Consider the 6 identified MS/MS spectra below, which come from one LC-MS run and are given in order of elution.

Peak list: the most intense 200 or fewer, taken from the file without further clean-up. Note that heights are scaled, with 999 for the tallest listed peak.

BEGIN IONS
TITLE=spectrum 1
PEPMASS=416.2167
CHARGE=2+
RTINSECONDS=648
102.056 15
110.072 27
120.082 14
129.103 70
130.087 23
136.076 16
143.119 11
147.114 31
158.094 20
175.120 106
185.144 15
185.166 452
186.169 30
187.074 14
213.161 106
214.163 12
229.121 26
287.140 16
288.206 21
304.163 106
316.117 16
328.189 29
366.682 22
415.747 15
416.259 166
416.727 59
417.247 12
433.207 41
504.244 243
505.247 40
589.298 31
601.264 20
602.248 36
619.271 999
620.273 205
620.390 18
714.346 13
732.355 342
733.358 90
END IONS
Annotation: 175.120 y1, 304.163 y2, 433.207 y3, 504.244 y4, 619.271 y5, 732.355 y6, 366.682 y6(2+), 213.161 b2, 328.189 b3, 158.094 y1-NH3, 287.140 y2-NH3, 601.264 y5-H2O, 602.248 y5-NH3, 714.346 y6-H2O, 185.166 a2, 187.074 internal-DA, 229.121 internal-LD, 316.117 internal-DAE, 102.056 Imm-E, 186.169 a2 13C, 214.163 b2 13C, 505.247 y4 13C, 620.273 y5 13C, 733.358 y6 13C
Interpretation: VLDAEER
Certainty: very strong
Modified residues: none
Mass error: +6.5 ppm
Explained intensity: 85%
Cleavages seen: 6 of 6
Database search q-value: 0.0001
Observed mass: 830.419 Da

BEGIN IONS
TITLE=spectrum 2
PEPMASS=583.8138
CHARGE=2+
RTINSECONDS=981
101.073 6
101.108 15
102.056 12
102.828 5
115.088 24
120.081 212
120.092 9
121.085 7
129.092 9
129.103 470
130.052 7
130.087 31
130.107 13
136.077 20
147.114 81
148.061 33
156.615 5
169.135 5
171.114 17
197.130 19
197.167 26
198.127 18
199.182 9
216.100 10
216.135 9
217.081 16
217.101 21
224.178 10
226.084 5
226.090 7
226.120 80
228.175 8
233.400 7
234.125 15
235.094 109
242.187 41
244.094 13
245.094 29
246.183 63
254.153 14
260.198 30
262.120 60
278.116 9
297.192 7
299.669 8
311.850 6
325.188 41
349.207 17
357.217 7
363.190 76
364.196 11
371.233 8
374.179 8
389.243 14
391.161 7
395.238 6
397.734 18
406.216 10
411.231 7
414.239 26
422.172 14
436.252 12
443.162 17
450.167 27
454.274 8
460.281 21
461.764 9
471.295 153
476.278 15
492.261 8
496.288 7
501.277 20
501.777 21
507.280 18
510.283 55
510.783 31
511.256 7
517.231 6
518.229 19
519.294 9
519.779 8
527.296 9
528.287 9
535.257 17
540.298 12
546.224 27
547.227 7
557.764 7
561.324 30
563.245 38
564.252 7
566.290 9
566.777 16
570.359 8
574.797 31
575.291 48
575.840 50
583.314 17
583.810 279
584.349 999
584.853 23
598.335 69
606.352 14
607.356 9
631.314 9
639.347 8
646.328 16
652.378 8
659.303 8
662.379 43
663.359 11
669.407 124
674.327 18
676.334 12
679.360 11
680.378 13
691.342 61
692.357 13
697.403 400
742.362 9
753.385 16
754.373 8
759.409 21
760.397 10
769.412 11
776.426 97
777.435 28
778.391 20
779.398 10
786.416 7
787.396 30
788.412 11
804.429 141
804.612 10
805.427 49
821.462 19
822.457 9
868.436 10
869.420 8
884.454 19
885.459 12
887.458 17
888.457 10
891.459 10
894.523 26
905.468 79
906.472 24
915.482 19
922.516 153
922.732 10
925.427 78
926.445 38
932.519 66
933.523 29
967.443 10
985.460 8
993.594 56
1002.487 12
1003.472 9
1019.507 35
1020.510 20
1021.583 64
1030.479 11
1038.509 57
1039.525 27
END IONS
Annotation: 148.061 y1, 235.094 y2, 363.190 y3, 476.278 y4, 639.347 y5, 753.385 y6, 925.427 y8, 1038.509 y9, 242.187 b2, 414.239 b4, 528.287 b5, 691.342 b6, 804.429 b7, 932.519 b8, 510.283 b9(2+), 130.052 y1-H2O, 217.081 y2-H2O, 224.178 b2-H2O, 511.256 b5-NH3, 674.327 b6-NH3, 786.416 b7-H2O, 787.396 b7-NH3, 915.482 b8-NH3, 501.277 b9-H2O(2+), 501.777 b9-NH3(2+), 101.108 a1, 574.797 p-H2O(2+), 575.291 p-NH3(2+), 583.810 p(2+), 450.167 internal-GDNY, 519.294 internal-NYLK, 102.056 Imm-E, 136.077 Imm-Y, 364.196 y3 13C, 510.783 b9(2+) 13C, 805.427 b7 13C, 933.523 b8 13C
Interpretation: KLGDNYLKSE
Certainty: strong
Modified residues: none
Mass error: +13.0 ppm
Explained intensity: 24%
Cleavages seen: 8 of 9
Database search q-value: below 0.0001
Observed mass: 1165.613 Da
Probably co-isolated: FNENTTAELK (2+, m/z 583.79): 147.114 y1, 260.198 y2, 262.120 b2, 389.243 y3, 391.161 b3, 460.281 y4, 561.324 y5, 662.379 y6, 905.468 y8, 1019.507 y9

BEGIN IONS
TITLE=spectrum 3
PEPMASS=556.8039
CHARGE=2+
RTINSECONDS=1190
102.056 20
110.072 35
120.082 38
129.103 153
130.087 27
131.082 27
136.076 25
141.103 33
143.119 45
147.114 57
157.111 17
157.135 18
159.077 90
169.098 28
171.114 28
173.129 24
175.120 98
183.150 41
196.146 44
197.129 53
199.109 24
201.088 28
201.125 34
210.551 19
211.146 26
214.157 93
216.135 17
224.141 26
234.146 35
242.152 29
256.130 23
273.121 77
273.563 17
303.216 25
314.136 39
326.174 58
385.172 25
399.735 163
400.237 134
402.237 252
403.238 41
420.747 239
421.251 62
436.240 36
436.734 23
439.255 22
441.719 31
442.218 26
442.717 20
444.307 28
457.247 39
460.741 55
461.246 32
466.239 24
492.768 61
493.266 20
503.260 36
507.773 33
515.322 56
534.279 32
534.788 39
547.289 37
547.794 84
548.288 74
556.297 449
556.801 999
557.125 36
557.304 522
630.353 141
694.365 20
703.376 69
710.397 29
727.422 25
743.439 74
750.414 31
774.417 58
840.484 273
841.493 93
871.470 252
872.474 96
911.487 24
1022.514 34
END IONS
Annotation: 147.114 y1, 234.146 y2, 402.237 y4, 515.322 y5, 630.353 y6, 743.439 y7, 840.484 y8, 420.747 y8(2+), 159.077 b2, 273.121 b3, 129.103 y1-H2O, 130.087 y1-NH3, 216.135 y2-H2O, 131.082 a2, 547.794 p-H2O(2+), 548.288 p-NH3(2+), 556.801 p(2+), 256.130 internal-PAS, 326.174 internal-PID, 439.255 internal-PIDI, 403.238 y4 13C, 421.251 y8(2+) 13C, 557.304 p(2+) 13C, 841.493 y8 13C
Interpretation: TGNPIDIPASK
Certainty: very strong
Modified residues: none
Mass error: +5.3 ppm
Explained intensity: 54%
Cleavages seen: 8 of 10
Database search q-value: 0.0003
Observed mass: 1111.593 Da

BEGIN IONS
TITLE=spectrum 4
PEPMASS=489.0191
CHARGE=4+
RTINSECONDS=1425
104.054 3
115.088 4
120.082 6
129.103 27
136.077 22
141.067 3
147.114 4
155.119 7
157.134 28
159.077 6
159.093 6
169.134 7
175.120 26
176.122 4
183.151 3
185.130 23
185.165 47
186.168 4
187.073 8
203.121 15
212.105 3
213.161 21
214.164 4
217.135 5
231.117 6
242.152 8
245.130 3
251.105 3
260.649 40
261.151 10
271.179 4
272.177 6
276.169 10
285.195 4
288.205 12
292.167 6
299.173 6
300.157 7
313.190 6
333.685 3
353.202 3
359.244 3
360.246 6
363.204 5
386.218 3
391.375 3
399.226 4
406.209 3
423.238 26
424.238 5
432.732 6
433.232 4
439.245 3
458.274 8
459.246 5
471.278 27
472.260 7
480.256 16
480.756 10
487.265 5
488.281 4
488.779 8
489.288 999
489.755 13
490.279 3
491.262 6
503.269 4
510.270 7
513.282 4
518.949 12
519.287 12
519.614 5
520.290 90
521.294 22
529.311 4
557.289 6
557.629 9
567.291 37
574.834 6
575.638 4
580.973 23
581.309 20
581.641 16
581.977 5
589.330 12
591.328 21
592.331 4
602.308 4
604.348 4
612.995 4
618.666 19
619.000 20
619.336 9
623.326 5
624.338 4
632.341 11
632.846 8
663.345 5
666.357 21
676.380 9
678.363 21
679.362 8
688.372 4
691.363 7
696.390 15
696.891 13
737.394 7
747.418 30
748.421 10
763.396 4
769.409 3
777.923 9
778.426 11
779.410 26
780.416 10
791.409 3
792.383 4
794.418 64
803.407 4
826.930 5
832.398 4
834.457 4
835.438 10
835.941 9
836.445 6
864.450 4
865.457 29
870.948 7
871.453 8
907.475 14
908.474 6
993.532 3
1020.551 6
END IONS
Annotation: 175.120 y1, 276.169 y2, 423.238 y3, 520.290 y4, 260.649 y4(2+), 591.328 y5, 678.363 y6, 779.410 y7, 907.475 y8, 1020.551 y9, 574.834 y10(2+), 632.341 y11(2+), 696.390 y12(2+), 777.923 y13(2+), 518.949 y13(3+), 835.438 y14(2+), 557.289 y14(3+), 870.948 y15(2+), 580.973 y15(3+), 618.666 y16(3+), 213.161 b2, 399.226 b4, 406.209 y3-NH3, 503.269 y4-NH3, 769.409 y13-NH3(2+), 826.930 y14-NH3(2+), 185.165 a2, 141.067 internal-SA-H2O, 159.077 internal-SA, 187.073 internal-AD, 217.135 internal-PF-CO, 245.130 internal-PF, 292.167 internal-YK, 300.157 internal-LAD, 120.082 Imm-F, 136.077 Imm-Y, 176.122 y1 13C, 186.168 a2 13C, 214.164 b2 13C, 261.151 y4(2+) 13C, 424.238 y3 13C, 519.287 y13(3+) 13C, 521.294 y4 13C, 581.309 y15(3+) 13C, 581.641 y15(3+) 13C2, 581.977 y15(3+) 13C3, 592.331 y5 13C, 619.000 y16(3+) 13C, 619.336 y16(3+) 13C2, 632.846 y11(2+) 13C, 679.362 y6 13C, 696.891 y12(2+) 13C, 778.426 y13(2+) 13C, 780.416 y7 13C, 835.941 y14(2+) 13C, 836.445 y14(2+) 13C2, 871.453 y15(2+) 13C, 908.474 y8 13C
Interpretation: VLADYKDKIQTSAPFTR
Certainty: very strong
Modified residues: none
Mass error: +5.4 ppm
Explained intensity: 31%
Cleavages seen: 16 of 16
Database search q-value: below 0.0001
Observed mass: 1952.047 Da
Probably co-isolated: IAGAVGFSTR (2+, m/z 489.77): 185.130 b2, 242.152 b3, 313.190 b4, 510.270 y4, 567.291 y5, 666.357 y6, 737.394 y7, 794.418 y8, 865.457 y9

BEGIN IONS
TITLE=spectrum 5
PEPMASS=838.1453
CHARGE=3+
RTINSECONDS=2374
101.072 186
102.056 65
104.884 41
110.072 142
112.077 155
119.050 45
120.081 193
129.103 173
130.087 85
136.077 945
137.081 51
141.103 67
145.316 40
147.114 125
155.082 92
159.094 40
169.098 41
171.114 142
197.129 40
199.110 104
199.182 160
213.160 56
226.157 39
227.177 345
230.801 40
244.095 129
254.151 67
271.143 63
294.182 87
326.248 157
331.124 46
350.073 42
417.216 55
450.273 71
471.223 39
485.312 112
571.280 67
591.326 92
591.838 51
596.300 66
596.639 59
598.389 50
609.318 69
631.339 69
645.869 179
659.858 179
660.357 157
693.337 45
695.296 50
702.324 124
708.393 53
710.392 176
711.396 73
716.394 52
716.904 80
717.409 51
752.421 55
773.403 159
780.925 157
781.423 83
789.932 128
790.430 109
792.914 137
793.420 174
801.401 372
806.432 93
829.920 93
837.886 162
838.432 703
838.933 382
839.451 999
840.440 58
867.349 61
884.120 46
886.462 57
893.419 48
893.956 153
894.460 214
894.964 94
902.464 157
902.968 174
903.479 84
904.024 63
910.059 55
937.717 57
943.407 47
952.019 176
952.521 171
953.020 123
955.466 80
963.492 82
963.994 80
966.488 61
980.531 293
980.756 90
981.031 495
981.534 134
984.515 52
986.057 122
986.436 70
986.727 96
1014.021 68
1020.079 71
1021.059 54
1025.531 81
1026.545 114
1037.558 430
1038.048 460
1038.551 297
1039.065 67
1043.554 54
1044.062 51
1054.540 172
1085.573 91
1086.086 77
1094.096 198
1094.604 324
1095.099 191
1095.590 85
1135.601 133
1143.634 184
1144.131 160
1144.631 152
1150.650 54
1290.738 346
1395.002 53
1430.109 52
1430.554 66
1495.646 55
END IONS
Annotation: 631.339 y11(2+), 789.932 y14(2+), 952.019 y17(2+), 980.531 y18(2+), 1037.558 y19(2+), 1094.096 y20(2+), 1143.634 y21(2+), 227.177 b2, 326.248 b3, 752.421 y13-H2O(2+), 780.925 y14-H2O(2+), 1085.573 y20-NH3(2+), 199.182 a2, 101.072 Imm-Q, 102.056 Imm-E, 120.081 Imm-F, 136.077 Imm-Y, 137.081 Imm-Y 13C, 781.423 y14-H2O(2+) 13C, 790.430 y14(2+) 13C, 952.521 y17(2+) 13C, 953.020 y17(2+) 13C2, 981.031 y18(2+) 13C, 981.534 y18(2+) 13C2, 1094.604 y20(2+) 13C, 1095.099 y20(2+) 13C2, 1144.131 y21(2+) 13C, 1144.631 y21(2+) 13C2
Interpretation: ILVLNGPNLGFIGVRQPEIYGSR
Certainty: strong
Modified residues: none
Mass error: +7.1 ppm
Explained intensity: 33%
Cleavages seen: 7 of 22
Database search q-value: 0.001
Observed mass: 2511.414 Da

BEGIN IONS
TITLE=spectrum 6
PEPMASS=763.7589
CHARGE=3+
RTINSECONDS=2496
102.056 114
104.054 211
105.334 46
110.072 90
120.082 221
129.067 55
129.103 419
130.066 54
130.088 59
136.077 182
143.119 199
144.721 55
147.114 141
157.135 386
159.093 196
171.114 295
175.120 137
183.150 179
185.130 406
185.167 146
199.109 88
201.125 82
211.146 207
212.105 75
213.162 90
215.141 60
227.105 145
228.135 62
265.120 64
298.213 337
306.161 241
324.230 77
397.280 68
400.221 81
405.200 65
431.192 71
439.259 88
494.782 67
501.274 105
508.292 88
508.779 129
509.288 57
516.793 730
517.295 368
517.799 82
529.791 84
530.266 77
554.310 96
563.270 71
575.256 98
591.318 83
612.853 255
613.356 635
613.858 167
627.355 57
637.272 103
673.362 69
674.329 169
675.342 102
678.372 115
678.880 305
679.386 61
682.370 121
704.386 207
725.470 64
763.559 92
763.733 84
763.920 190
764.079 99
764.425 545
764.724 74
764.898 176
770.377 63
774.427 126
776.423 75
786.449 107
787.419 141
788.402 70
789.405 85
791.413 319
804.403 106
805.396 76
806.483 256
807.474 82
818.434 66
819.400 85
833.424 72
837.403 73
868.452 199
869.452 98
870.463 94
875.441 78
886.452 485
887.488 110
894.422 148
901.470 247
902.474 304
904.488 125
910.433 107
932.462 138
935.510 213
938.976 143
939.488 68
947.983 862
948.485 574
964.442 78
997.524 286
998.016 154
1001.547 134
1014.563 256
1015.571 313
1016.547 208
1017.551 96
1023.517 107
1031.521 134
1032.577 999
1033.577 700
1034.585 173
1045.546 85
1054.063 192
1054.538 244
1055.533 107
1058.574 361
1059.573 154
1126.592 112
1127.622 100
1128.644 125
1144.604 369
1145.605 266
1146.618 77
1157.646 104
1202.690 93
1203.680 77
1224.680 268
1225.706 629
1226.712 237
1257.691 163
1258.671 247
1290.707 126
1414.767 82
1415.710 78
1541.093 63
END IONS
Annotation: 147.114 y1, 806.483 y7, 935.510 y8, 1032.577 y9, 516.793 y9(2+), 1202.690 y11, 213.162 b2, 627.355 b6, 774.427 b7, 887.488 b8, 1016.547 b9, 508.779 b9(2+), 1144.604 b11, 1257.691 b12, 129.103 y1-H2O, 130.088 y1-NH3, 1014.563 y9-H2O, 1128.644 y10-NH3, 324.230 b3-NH3, 1126.592 b11-H2O, 185.167 a2, 400.221 internal-VKGD, 102.056 Imm-E, 120.082 Imm-F, 517.295 y9(2+) 13C, 517.799 y9(2+) 13C2, 1015.571 y9-H2O 13C, 1017.551 b9 13C, 1033.577 y9 13C, 1034.585 y9 13C2, 1145.605 b11 13C, 1146.618 b11 13C2
Interpretation: IVKGDNFLEAGLPESFNVLVK
Certainty: very strong
Modified residues: none
Mass error: +5.8 ppm
Explained intensity: 29%
Cleavages seen: 11 of 20
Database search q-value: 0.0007
Observed mass: 2288.255 Da
Probably co-isolated: AIIVPMDHGVTVGPISGLIDMR (3+, m/z 764.42): 175.120 y1, 185.130 b2, 298.213 b3, 306.161 y2, 397.280 b4, 791.413 y7, 1001.547 y9, 1058.574 y10, 1157.646 y11

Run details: Sample details: material: cells; genotype: wild type; treatment: electron donor: methanol; dose: 20 mM; medium: sulfate basal medium with cobalt and vitamin B12; time: mid-exponential phase. Digestion enzyme: trypsin. The instrument was Orbitrap Exploris 480, and the fragmentation method was HCD.